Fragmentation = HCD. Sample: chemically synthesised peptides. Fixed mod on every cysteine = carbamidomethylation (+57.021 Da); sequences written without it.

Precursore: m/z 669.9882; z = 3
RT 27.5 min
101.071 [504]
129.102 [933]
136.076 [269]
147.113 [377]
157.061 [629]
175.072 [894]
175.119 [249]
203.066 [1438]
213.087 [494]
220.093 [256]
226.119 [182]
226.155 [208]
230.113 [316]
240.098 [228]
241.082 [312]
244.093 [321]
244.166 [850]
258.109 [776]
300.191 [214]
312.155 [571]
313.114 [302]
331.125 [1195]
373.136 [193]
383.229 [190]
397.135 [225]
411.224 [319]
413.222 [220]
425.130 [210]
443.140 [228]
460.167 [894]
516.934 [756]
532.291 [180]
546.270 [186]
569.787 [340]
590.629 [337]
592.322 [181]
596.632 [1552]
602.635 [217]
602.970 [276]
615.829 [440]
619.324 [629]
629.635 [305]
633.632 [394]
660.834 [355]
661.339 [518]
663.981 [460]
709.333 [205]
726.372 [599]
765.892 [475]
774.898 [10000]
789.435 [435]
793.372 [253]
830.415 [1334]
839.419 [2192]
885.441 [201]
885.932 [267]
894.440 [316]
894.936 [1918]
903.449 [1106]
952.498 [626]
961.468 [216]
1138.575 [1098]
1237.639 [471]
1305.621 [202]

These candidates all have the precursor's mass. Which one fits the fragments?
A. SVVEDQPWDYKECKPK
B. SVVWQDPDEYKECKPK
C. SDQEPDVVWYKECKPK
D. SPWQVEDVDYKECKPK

(C)
Compare the matched b and y ions: 6 for A, 6 for B, 17 for C and 6 for D.

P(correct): 0.99
Annotated peaks: y12²⁺ 774.898, y13²⁺ 839.419, y14-NH3²⁺ 894.936, b2 203.066, y13-H2O²⁺ 830.415, b3 331.125, y14²⁺ 903.449, y8 1138.575, y1-H2O 129.102, a2 175.072, b4 460.167, y2 244.166, int(QE) 258.109, y9²⁺ 619.324, y7 952.498, y11²⁺ 726.372, int(PDV) 312.155, y5 661.339, imm(Q) 101.071, int(PD) 213.087, y12-H2O²⁺ 765.892, y9 1237.639, precursor-H2O³⁺ 663.981, y6 789.435, y1 147.113, y8²⁺ 569.787, int(DQ) 244.093, int(PDVV) 411.224, y14-H2O²⁺ 894.440, int(QE-CO) 230.113, b3-H2O 313.114, y14³⁺ iso1 602.970, imm(Y) 136.076, int(QE-H2O) 240.098, b4-NH3 443.140, y14³⁺ 602.635, y2-H2O 226.155, int(DQE) 373.136, int(KECK) 546.270, y4 532.291